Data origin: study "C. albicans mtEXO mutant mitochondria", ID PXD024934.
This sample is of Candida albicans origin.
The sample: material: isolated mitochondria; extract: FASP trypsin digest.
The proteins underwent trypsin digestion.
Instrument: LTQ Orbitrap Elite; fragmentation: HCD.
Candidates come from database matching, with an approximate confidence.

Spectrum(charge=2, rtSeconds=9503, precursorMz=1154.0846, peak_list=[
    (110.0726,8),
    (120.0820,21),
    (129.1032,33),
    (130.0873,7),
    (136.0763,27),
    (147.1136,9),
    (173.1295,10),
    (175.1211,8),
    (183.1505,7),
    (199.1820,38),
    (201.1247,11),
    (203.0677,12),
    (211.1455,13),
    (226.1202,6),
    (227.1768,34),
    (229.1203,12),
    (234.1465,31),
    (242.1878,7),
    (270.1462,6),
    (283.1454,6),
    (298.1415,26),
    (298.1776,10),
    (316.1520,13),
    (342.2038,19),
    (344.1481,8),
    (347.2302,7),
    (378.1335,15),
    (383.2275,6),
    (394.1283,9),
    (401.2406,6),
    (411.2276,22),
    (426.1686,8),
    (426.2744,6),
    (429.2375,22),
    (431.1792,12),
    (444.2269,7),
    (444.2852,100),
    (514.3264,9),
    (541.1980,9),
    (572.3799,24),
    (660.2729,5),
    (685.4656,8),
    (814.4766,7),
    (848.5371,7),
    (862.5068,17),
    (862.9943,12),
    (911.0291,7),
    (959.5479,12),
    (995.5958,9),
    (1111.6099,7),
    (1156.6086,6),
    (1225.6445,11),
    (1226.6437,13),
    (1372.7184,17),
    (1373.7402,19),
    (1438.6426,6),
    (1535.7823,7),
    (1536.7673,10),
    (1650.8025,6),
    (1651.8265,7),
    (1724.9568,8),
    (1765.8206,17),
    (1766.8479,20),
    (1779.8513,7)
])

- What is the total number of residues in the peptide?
  The peptide is 19 residues long.

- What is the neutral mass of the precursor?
  That works out to 2306.155 Da: (m/z − 1.00728) × 2.

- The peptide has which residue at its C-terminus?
  Lysine, K.

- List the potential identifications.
  LLDSIDDYFDDFYLKPLSK 0.99

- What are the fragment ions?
  120.08  imm. F
129.10  y1-H2O
130.09  y1-NH3
136.08  imm. Y
147.11  y1
173.13  int. SI-CO
183.15  int. PL-CO
199.18  a2
201.12  int. SI
203.07  int. DS
211.15  int. PL
227.18  b2
229.12  int. LD
234.15  y2
242.19  int. LK
298.14  int. LDS-H2O
298.18  int. PLS
316.15  int. LDS
342.20  b3
344.15  int. IDD
347.23  y3
378.13  int. FDD
394.13  int. DDY
401.24  a4
411.23  b4-H2O
426.17  int. DYF
426.27  y4-H2O
429.24  b4
431.18  int. DSID
444.29  y4
541.20  int. DDYF
572.38  y5
685.47  y6
848.54  y7
995.60  y8
1225.64  y10
1226.64  y10 iso1
1372.72  y11
1535.78  y12
1650.80  y13
1765.82  y14

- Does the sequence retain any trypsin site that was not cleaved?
  Missed sites: 0.

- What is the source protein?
  Fet31p (FET31, A0A1D8PPE2), residues 309 to 327.

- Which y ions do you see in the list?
  y1, y2, y3, y4, y5, y6, y7, y8, y10, y11, y12, y13 and y14.